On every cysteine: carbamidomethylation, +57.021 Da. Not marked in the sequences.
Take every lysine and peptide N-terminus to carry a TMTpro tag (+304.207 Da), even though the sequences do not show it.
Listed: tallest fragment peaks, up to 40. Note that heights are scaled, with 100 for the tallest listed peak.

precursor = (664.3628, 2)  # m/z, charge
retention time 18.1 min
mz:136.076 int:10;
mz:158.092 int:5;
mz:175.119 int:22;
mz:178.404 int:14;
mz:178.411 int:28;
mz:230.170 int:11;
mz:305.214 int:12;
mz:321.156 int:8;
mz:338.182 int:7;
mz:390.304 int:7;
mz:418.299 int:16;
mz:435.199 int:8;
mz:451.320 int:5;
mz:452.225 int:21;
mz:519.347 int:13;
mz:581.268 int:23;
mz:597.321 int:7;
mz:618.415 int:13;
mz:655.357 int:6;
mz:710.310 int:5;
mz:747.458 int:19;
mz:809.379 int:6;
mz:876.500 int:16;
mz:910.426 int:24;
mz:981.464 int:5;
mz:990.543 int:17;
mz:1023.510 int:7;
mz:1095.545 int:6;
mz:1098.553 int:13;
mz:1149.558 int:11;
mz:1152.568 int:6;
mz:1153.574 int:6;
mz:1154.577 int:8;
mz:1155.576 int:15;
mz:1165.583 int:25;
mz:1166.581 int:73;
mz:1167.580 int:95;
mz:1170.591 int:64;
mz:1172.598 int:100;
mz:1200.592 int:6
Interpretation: LTVEENYR (firm, 99%)
Mods: only the fixed ones | Formula: C52[13C]7H95N13[15N]2O19 | Error: +0.5 ppm | Neutral mass: 1326.711 Da | Stretches of unproven order: none
Interpreted peaks: Y immonium (136.076), y(1)-NH3 (158.092), y(1) (175.119), whole tag (305.214), y(2)-NH3 (321.156), y(2) (338.182), a(1) (390.304), b(1) (418.299), y(3)-NH3 (435.199), y(3) (452.225), b(2) (519.347), y(4) (581.268), b(3) (618.415), parent-H2O++ (655.357), y(5) (710.310), b(4) (747.458), y(6) (809.379), b(5) (876.500), y(7) (910.426), b(6) (990.543)

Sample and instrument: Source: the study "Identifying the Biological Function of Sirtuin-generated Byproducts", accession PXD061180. Sample species: Homo sapiens. Conditions of this sample: strain: HCT116; material: cell lysate; extract: soluble fraction after 48-58 °C heat gradient; multiplexed treatments: water control, O-acetyl-ADP-ribose, ADP-ribose, nicotinamide, NAD, AMP (1 mM each). Proteins were digested with trypsin. Instrument: Orbitrap Fusion Lumos (fragmentation by HCD).